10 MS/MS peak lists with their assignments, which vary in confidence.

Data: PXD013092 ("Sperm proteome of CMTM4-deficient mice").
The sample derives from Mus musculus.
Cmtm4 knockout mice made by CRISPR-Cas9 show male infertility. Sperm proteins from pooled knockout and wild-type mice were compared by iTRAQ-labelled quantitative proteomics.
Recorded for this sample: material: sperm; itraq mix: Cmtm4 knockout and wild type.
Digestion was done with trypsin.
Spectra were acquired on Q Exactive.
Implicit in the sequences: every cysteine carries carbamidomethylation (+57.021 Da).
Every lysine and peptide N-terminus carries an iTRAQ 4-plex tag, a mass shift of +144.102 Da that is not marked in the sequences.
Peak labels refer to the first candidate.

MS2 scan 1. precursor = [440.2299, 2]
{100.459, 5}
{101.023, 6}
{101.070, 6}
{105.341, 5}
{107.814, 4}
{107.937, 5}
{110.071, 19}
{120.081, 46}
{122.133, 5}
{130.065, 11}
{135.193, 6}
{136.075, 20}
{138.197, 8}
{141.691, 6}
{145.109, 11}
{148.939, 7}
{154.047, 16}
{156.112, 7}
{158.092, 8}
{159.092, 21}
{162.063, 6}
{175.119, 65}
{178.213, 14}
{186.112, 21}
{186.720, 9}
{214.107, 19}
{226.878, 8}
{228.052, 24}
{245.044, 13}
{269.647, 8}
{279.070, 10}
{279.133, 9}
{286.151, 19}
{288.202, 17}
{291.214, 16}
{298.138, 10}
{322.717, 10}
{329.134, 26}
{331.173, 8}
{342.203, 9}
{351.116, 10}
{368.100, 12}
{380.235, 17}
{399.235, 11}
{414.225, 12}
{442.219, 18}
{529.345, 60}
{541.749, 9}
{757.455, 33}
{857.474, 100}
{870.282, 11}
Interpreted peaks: -
Ranking: unknown
Precursor neutral mass: 878.445 Da

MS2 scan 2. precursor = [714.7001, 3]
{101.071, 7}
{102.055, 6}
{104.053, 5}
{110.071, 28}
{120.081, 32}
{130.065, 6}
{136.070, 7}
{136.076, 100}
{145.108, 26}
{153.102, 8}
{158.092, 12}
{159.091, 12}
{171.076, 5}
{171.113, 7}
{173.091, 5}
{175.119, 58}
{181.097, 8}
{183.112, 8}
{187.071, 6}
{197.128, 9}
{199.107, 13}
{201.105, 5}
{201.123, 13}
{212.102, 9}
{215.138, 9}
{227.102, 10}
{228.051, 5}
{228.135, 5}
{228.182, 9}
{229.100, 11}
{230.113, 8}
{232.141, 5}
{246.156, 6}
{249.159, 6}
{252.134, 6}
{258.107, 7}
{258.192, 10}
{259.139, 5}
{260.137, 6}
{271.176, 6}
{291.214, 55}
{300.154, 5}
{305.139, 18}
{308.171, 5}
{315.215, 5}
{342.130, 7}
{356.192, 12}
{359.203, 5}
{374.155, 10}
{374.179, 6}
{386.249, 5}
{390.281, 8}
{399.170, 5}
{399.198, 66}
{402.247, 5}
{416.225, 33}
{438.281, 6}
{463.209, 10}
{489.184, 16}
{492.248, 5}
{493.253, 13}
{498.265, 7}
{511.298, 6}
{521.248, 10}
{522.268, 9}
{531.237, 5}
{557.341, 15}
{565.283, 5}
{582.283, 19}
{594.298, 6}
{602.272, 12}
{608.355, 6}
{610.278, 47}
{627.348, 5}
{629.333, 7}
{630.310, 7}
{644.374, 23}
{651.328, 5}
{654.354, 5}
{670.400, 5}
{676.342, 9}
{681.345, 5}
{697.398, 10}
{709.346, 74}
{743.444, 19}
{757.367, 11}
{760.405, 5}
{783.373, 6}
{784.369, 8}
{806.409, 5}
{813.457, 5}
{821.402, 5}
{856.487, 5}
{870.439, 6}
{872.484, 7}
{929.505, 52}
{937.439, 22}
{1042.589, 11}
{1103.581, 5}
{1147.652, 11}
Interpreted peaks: -
Ranking: no reliable match
Precursor neutral mass: 2141.078 Da

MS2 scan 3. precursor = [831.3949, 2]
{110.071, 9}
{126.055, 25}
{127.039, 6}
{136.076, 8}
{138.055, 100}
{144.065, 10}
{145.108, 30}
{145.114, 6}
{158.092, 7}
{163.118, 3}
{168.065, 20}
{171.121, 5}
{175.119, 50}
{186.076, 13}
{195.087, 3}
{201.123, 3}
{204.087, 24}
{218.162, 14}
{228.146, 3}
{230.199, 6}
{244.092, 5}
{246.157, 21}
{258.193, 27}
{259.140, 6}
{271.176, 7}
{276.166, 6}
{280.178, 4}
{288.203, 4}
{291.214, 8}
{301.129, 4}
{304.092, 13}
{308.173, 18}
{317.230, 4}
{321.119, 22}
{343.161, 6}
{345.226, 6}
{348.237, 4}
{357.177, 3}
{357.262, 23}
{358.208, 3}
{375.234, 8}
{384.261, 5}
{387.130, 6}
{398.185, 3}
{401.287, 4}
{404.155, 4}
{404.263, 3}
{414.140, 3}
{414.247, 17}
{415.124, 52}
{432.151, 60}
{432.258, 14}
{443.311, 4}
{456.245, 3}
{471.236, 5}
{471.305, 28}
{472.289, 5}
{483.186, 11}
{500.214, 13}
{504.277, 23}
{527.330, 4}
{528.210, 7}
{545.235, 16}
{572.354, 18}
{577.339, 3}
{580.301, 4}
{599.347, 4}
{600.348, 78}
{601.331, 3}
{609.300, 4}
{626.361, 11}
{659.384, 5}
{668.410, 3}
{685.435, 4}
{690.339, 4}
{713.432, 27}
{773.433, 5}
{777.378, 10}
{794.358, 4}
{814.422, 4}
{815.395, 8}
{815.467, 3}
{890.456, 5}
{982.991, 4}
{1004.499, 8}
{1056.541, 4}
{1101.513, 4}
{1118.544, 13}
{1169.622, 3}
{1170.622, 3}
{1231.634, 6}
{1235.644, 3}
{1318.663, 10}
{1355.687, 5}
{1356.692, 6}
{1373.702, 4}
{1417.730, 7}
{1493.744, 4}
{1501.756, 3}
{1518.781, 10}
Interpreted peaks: -
Ranking: no confident match
Precursor neutral mass: 1660.775 Da

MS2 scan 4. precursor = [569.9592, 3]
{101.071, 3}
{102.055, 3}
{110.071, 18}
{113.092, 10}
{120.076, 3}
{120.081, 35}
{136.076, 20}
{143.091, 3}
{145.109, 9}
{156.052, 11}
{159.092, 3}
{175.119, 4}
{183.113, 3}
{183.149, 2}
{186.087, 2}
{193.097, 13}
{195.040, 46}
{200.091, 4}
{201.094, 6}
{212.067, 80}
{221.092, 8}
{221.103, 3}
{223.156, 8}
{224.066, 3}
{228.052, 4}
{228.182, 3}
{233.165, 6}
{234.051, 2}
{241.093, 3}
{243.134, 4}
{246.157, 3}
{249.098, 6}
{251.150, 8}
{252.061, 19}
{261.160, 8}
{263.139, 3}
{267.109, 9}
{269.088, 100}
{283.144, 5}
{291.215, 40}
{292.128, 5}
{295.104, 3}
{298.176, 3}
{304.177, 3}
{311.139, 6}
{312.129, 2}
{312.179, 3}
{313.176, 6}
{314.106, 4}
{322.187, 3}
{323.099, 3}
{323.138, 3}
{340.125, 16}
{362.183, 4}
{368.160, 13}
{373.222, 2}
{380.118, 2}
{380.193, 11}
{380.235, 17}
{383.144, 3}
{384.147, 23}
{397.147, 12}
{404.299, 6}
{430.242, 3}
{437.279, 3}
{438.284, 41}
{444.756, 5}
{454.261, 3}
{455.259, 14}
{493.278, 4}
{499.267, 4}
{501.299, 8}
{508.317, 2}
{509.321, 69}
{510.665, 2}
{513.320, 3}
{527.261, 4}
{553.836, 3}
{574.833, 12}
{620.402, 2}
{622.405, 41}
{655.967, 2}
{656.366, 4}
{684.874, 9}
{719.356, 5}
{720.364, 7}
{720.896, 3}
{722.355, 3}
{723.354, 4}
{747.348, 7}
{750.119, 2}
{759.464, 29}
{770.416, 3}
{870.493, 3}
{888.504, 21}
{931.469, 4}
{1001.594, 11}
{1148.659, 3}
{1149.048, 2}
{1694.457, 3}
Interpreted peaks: -
Ranking: unknown
Precursor neutral mass: 1706.856 Da

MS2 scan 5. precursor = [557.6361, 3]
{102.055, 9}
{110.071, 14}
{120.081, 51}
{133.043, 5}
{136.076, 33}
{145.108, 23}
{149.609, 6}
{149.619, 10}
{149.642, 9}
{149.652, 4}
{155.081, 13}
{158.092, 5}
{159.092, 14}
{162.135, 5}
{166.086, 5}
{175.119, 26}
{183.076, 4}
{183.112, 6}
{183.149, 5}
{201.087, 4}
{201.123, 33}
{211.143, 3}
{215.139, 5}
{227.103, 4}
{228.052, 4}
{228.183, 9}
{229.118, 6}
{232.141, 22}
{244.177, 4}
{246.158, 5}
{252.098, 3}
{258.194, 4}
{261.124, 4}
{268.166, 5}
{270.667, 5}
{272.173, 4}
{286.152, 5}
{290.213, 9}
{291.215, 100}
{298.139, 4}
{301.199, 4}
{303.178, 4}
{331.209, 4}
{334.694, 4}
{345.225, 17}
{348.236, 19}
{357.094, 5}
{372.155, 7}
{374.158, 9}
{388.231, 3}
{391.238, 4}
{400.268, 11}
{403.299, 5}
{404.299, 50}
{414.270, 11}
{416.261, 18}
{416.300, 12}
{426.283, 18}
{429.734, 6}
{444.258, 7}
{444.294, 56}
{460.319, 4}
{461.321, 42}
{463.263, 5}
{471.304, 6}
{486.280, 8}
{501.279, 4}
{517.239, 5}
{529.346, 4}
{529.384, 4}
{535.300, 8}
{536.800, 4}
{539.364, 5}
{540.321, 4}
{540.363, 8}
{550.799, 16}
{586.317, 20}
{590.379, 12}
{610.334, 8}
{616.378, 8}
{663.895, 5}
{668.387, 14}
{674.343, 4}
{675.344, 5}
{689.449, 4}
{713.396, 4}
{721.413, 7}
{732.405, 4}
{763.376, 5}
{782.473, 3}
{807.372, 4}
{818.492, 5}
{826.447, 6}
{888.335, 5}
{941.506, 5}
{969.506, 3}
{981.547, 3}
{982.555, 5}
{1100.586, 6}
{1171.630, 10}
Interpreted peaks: -
Ranking: not identified
Precursor neutral mass: 1669.886 Da

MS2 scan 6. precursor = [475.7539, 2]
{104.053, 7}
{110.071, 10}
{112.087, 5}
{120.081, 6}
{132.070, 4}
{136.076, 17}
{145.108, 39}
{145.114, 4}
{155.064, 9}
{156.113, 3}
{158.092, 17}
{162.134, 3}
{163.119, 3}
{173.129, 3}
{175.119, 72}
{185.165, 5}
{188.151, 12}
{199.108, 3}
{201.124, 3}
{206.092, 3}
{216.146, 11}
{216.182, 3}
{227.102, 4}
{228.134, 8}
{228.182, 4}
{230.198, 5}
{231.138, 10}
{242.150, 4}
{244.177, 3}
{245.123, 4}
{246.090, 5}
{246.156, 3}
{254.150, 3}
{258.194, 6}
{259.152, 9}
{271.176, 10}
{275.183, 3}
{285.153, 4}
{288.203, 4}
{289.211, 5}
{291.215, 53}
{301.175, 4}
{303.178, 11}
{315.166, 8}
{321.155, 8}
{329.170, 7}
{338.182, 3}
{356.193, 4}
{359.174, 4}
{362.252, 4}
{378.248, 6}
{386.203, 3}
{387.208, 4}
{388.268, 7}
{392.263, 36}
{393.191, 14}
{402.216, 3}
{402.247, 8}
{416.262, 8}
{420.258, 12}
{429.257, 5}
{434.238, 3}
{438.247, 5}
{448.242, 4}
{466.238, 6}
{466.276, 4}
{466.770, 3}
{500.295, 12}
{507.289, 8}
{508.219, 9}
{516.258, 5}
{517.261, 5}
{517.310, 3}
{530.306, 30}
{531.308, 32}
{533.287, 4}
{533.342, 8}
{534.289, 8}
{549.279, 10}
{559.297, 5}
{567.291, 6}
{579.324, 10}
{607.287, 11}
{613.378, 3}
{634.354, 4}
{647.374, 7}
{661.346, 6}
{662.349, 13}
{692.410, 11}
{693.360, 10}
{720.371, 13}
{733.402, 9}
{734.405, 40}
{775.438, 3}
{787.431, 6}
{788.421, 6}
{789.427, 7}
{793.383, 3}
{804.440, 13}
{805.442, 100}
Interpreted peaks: -
Ranking: no peptide assigned
Precursor neutral mass: 949.493 Da

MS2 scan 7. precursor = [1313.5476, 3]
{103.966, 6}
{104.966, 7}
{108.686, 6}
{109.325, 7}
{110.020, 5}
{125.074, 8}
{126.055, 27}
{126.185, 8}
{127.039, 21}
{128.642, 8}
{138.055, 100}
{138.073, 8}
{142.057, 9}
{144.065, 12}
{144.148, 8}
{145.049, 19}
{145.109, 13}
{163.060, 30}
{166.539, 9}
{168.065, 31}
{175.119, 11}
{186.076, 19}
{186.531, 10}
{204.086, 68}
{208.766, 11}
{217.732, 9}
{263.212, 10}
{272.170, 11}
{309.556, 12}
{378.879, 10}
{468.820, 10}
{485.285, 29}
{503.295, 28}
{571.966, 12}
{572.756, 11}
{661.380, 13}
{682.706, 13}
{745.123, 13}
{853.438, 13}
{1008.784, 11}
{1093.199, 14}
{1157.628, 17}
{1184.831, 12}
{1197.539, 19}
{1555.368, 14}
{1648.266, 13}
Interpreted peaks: -
Ranking: no confident match
Precursor neutral mass: 3937.621 Da

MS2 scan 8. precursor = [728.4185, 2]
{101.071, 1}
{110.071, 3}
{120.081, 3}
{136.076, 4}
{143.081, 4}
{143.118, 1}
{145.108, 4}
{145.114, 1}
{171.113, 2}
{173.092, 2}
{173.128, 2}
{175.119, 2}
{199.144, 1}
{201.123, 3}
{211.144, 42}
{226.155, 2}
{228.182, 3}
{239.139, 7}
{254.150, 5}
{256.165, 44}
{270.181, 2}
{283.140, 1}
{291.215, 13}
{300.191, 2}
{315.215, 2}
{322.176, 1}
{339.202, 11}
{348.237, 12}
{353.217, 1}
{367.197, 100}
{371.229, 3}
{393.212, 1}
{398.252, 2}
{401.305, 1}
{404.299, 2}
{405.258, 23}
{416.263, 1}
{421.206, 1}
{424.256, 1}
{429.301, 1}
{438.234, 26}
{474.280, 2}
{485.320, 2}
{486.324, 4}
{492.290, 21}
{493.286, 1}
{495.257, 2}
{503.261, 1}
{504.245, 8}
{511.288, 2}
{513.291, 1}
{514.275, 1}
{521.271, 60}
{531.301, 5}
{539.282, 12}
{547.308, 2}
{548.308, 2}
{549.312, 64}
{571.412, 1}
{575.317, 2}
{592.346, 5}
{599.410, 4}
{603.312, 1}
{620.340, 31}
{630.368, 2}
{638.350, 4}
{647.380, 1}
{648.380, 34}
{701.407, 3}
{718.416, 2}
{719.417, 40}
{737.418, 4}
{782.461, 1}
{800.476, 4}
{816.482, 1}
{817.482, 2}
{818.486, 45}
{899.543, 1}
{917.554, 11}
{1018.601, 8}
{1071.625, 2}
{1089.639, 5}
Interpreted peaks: -
Ranking: unknown
Precursor neutral mass: 1454.822 Da

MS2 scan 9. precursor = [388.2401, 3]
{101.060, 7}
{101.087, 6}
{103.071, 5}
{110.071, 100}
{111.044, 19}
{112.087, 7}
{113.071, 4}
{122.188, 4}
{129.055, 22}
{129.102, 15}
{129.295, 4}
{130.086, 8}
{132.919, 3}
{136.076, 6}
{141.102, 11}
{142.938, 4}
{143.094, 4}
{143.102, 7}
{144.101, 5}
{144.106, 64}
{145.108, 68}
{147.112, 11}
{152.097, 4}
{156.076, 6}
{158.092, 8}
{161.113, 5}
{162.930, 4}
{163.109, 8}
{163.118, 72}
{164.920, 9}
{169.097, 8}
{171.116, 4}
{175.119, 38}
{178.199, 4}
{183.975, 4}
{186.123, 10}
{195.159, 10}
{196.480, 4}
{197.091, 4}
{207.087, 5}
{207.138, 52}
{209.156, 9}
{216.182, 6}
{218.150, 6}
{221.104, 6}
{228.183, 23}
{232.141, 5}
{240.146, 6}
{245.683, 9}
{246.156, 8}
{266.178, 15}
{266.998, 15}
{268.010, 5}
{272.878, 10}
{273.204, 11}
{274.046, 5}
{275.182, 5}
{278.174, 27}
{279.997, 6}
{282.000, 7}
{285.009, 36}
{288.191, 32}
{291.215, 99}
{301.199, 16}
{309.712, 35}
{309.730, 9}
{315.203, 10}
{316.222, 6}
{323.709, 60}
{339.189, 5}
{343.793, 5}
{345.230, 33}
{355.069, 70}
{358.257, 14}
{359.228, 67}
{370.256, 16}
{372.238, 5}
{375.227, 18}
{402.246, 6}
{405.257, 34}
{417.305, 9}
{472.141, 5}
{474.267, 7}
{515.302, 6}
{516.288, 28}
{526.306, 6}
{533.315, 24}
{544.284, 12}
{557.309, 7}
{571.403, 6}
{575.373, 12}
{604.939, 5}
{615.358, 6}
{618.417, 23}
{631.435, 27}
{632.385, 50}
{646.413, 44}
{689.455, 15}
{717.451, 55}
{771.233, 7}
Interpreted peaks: -
Ranking: no confident match
Precursor neutral mass: 1161.698 Da

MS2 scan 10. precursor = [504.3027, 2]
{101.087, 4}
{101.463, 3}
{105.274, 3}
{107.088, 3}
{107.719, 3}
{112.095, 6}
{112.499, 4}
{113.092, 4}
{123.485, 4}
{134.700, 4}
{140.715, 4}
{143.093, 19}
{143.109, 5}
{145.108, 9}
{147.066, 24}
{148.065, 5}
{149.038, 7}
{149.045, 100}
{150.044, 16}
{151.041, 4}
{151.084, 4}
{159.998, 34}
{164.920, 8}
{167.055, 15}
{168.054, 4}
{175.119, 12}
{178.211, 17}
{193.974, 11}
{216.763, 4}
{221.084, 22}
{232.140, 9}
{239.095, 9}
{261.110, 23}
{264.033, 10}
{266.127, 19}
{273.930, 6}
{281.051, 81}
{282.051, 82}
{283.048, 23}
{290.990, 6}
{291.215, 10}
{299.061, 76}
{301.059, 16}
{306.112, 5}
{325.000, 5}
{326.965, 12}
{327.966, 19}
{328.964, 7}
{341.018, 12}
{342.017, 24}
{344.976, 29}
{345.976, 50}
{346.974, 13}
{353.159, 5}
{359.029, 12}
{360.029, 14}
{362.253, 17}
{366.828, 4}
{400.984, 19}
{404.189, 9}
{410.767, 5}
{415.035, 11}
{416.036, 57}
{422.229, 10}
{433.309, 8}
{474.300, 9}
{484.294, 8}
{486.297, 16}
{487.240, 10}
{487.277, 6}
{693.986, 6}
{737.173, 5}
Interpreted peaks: -
Ranking: unidentified
Precursor neutral mass: 1006.591 Da